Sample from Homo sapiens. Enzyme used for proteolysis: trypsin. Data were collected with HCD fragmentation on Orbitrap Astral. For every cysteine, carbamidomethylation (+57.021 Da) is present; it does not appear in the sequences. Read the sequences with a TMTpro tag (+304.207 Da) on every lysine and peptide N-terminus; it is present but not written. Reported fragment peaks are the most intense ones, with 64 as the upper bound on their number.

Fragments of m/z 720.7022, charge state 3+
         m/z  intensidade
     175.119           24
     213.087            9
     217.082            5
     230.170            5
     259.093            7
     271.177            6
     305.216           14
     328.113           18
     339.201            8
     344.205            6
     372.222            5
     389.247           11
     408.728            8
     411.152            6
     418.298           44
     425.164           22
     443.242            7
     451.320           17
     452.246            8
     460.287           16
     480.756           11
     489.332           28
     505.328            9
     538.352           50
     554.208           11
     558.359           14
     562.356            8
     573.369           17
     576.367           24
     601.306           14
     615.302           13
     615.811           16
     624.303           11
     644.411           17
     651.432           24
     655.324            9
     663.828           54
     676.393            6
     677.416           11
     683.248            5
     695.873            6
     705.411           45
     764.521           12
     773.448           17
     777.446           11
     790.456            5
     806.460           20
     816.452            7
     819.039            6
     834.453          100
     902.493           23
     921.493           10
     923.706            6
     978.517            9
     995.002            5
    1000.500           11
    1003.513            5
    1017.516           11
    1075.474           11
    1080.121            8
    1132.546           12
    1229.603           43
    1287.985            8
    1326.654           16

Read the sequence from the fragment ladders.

A neutral mass of 2159.085 Da follows from the precursor at m/z 720.7022 with charge 3+.

Start at 19.018 (water plus a proton) and follow the y series from the C-terminus:
y1 175.119: +156.101 = R
y3 389.247: +214.128 = a gap that could be L/I + T
y4 460.287: +71.040 = A
y5 573.369: +113.082 = L/I
y6 644.411: +71.042 = A
y7 773.448: +129.037 = E
y8 902.493: +129.045 = E
y9 1017.516: +115.023 = D
y10 1132.546: +115.030 = D
y11 1229.603: +97.057 = P
y12 1326.654: +97.051 = P
Taking the last y ion from MH+ leaves 833.44 = an unresolved gap

b series, read from the N-terminus, starting from a proton (1.007):
b1 418.298: +417.291 = L/I with the terminal +304.21
b2 489.332: +71.034 = A
b3 576.367: +87.035 = S
b4 705.411: +129.044 = E
b5 834.453: +129.042 = E

Together the steps give LASEEPPDDEEALA[214.128]R, with each open stretch written as its mass. Each L may be isoleucine.

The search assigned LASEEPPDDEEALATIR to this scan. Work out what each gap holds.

The gap of 214.128 is TI, calculated 214.132.
Total: 2159.092 Da calculated, 2159.085 Da from the precursor.

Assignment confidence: very high, 99%
Marked peaks:
834.453	b5
663.828	y12(2+)
705.411	b4
418.298	b1
1229.603	y11
489.332	b2
175.119	y1
576.367	b3
902.493	y8
425.164	int PPDD
806.460	a5
328.113	int PDD
773.448	y7
644.411	y6
573.369	y5
460.287	y4
1326.654	y12
305.216	whole tag
558.359	b3-18
615.302	y11(2+)
1132.546	y10
1017.516	y9
389.247	y3
1000.500	y9-17
554.208	int PPDDE
677.416	a4
213.087	int PD
655.324	y12-17(2+)
816.452	b5-18
443.242	y8-17(2+)
259.093	int EE
271.177	y2-17
683.248	int PPDDEE
372.222	y3-17
217.082	int SE